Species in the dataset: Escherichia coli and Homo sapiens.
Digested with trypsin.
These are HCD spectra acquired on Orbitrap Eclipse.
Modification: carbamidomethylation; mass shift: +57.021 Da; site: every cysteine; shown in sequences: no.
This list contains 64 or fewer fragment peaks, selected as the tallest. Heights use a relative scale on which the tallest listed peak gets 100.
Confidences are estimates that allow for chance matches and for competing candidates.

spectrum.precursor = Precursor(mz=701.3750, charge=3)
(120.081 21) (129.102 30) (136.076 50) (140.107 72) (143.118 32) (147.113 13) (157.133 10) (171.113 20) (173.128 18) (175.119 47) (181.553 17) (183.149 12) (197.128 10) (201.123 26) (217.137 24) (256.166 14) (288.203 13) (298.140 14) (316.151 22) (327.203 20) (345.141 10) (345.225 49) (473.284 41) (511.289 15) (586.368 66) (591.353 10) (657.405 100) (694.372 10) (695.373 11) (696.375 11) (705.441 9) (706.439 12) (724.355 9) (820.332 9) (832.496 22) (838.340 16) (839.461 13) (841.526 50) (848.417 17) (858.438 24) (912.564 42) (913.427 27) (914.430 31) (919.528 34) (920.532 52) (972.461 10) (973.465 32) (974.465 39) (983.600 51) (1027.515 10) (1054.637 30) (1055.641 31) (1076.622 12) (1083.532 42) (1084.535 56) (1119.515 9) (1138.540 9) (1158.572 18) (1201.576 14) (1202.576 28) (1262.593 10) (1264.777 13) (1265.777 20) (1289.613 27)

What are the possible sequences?
  AVYTQDCPLAAAK[+56.0262]AIQGLR: very likely, 90%

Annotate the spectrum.
136.076 -> imm Y, 143.118 -> a2, 171.113 -> b2, 175.119 -> y1, 256.166 -> internal-LAA, 288.203 -> y2, 327.203 -> internal-AAK[+56.0262], 345.141 -> internal-TQD, 345.225 -> y3, 473.284 -> y4, 586.368 -> y5, 657.405 -> y6, 695.373 -> p-18^3, 820.332 -> b7-18, 838.340 -> b7, 841.526 -> y7, 912.564 -> y8, 983.600 -> y9, 1054.637 -> y10, 1055.641 -> y10 13C, 1119.515 -> b10, 1264.777 -> y12

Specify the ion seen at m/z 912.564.
The peak at m/z 912.564 is assigned to y8, which represents the last 8 residues (AKAIQGLR), charge 1+.